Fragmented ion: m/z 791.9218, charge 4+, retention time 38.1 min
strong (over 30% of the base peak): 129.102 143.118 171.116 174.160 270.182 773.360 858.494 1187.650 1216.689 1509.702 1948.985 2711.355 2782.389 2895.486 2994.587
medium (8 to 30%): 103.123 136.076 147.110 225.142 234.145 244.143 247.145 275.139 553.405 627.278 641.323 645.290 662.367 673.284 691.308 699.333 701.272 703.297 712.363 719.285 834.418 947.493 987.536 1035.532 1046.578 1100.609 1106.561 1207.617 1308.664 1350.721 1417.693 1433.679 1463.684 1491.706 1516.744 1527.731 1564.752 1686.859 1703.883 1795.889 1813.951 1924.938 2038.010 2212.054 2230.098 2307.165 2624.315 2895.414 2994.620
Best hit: AVVLASHLGRPN[Deamidated]GSPNDKYSLEPVSVELSK
Estimated confidence: 85%
Also possible: AVVLASHLGRPNGSPN[Deamidated]DKYSLEPVSVELSK (prob. 5%)
The site of the modification is ambiguous.
Mods: deamidation on N12
Chemical formula: C139H226N38O46
Precursor error: +2.1 ppm
Matched intensity: 49%
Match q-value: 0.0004
Precursor neutral mass: 3163.658 Da
Order not fixed by the main ion series: A1-V2, H7-N12, G13-D17, P23-V24, S25-L28
Assigned peaks under the best match:
| m/z | ion |
|---|---|
| 147.110 | y1 |
| 234.145 | y2 |
| 662.367 | y6 |
| 858.494 | y8 |
| 987.536 | y9 |
| 1100.609 | y10 |
| 1187.650 | y11 |
| 1350.721 | y12 |
| 1948.985 | y18 |
| 2624.315 | y24 |
| 2711.355 | y25 |
| 2782.389 | y26 |
| 2895.486 | y27 |
| 2994.587 | y28 |
| 171.116 | b2 |
| 270.182 | b3 |
| 1216.689 | b12 |
| 1686.859 | b17 |
| 2307.165 | b22 |
| 129.102 | y1-H2O |
| 143.118 | a2 |
| 136.076 | imm. Y |

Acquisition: Proteolysis was carried out with trypsin.